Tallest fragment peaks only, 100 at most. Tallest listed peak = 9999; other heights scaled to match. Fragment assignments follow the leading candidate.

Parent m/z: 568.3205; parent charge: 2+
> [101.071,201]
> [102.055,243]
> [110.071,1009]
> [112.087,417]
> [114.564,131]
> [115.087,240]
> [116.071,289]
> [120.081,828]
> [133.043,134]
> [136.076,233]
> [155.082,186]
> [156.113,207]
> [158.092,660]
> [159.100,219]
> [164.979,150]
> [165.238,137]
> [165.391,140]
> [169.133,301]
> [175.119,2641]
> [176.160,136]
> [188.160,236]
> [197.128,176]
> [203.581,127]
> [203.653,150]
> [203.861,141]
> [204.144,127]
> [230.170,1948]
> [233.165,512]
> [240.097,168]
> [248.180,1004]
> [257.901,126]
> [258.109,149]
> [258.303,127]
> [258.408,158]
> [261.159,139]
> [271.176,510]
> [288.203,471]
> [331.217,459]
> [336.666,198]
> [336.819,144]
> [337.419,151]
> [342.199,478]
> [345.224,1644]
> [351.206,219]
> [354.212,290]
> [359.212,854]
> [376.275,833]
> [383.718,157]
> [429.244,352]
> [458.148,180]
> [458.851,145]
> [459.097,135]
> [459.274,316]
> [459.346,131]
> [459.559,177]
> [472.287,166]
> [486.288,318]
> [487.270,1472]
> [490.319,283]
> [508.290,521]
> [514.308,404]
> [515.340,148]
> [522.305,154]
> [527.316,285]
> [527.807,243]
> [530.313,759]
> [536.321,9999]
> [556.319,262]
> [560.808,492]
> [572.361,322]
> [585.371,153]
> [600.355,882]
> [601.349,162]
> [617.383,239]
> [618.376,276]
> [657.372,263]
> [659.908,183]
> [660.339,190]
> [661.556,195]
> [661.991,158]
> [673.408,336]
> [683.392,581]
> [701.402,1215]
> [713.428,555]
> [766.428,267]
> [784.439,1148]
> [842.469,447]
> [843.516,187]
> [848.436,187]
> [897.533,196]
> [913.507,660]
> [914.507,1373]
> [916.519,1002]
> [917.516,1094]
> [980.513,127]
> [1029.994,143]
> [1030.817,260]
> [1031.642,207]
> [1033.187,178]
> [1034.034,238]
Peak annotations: y1 +R = 175.119, y2 +I = 288.203, b1 +(+229.16)-E = 359.212, b2 +Q = 487.270, b3 +L = 600.355, b4 +T = 701.402, b5 +M(+15.99) = 848.436, y1-NH3 = 158.092, y2-NH3 = 271.176, y4-CH4SO = 472.287, y5-CH4SO = 585.371, y6-CH4SO = 713.428, b4-H2O = 683.392, b5-CH4SO = 784.439, a1 = 331.217, a2 = 459.274, a3 = 572.361, a4 = 673.408, precursor-CH4SO 2+ = 536.321, immonium Q = 101.071, immonium E = 102.055, immonium R-NH3 = 112.087, tag ion = 230.170
Possible identities:
1. (+229.16)-EQLTM(+15.99)IR, very high
Modifications: a TMT 6/10/11-plex tag on the N-terminus and oxidation on M5
Formula: C45[13C]4H87N12[15N]O15S
Share of listed intensity explained: 51%
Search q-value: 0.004
Source protein: Cadherin-3 (Cdh3, P10287)
Position in protein: 620-626
Species: Mus musculus
Observed mass: 1134.626 Da

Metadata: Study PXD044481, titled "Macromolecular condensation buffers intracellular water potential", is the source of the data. Source species: Mus musculus. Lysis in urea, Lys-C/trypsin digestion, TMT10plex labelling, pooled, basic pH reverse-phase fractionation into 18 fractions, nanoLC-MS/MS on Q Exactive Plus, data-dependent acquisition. The sample: material: primary lung fibroblasts; tmt channels: control, hypoosmotic, hyperosmotic, low temperature, high temperature (duplicates) mixed in one run. Peptides were produced with trypsin as the protease. Peptide fragmentation: HCD.